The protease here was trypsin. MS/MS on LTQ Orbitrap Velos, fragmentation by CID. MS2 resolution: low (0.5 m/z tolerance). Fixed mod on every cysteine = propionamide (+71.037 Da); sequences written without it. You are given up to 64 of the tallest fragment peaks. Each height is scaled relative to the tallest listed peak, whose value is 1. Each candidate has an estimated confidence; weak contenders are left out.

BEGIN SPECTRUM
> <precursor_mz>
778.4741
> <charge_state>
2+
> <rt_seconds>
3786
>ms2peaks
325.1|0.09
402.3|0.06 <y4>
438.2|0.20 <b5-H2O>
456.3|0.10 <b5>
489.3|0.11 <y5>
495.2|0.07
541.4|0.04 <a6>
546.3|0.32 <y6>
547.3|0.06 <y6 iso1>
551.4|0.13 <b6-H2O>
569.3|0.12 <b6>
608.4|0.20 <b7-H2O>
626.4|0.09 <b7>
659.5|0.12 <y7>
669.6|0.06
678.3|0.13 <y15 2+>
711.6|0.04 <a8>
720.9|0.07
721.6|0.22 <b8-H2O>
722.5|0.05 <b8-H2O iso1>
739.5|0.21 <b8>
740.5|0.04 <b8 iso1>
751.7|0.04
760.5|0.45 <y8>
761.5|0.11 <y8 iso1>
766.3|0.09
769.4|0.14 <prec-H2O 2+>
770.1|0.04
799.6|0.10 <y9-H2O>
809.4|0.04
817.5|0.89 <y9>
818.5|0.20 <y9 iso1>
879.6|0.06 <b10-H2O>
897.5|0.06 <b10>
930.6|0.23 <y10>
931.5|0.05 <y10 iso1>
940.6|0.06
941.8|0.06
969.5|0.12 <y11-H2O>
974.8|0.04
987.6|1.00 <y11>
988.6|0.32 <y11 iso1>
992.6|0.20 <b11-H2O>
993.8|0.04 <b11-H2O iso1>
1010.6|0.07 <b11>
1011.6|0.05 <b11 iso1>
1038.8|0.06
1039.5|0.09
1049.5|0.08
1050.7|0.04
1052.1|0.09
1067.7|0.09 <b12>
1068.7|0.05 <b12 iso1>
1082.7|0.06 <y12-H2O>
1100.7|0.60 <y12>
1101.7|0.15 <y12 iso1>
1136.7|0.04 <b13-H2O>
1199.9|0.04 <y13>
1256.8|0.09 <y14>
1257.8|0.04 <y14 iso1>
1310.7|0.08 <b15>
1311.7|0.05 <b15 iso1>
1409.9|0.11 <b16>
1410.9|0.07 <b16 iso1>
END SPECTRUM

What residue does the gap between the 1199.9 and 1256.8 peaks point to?
The spacing of 56.9 matches glycine (G), whose residue mass is 57.0.

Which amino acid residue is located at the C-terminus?
That is lysine (K).

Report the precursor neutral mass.
With 1.00728 as the proton mass, (m/z − 1.00728) × 2 = 1554.934 Da.

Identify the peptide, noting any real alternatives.
ISVGVIGLGTIGSGVVK
Confidence in the match: near certain

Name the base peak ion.
The peak at m/z 987.6 belongs to y11, i.e. the last 11 residues (GLGTIGSGVVK), charge 1+.

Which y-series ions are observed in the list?
y4, y5, y6, y7, y8, y9, y10, y11, y12, y13, y14 and y15.

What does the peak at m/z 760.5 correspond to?
The peak at m/z 760.5 comes from y8, that is, the last 8 residues (TIGSGVVK), charge 1+.